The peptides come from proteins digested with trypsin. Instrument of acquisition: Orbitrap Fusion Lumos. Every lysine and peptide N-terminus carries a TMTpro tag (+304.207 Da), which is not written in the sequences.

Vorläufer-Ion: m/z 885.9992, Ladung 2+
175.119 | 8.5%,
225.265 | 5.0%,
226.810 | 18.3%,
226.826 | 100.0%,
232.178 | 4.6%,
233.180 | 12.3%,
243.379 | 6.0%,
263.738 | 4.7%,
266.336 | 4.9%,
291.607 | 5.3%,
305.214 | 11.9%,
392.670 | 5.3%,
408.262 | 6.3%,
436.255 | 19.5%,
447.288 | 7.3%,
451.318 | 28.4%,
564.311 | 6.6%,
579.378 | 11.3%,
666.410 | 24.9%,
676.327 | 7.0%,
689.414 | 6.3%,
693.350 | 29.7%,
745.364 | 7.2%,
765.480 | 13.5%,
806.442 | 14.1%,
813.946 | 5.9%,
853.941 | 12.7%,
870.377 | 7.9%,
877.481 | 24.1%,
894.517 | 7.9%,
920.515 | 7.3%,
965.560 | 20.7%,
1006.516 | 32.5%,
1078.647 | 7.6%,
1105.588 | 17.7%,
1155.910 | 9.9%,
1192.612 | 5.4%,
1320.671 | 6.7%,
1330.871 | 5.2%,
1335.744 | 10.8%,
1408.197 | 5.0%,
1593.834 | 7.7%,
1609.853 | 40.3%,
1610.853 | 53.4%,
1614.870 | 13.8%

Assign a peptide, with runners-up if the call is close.
MQELAQ(+0.98)VSQK
Match probability: 99%

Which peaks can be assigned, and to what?
305.21 (intact tag), 408.26 (a1), 436.26 (b1), 451.32 (y1), 564.31 (b2), 579.38 (y2), 666.41 (y3), 676.33 (b3-NH3), 693.35 (b3), 765.48 (y4), 806.44 (b4), 877.48 (b5), 894.52 (y5), 965.56 (y6), 1006.52 (b6), 1078.65 (y7), 1105.59 (b7), 1192.61 (b8), 1320.67 (b9), 1335.74 (y9)

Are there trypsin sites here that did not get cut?
There are none.

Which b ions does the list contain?
b1, b2, b3, b4, b5, b6, b7, b8 and b9.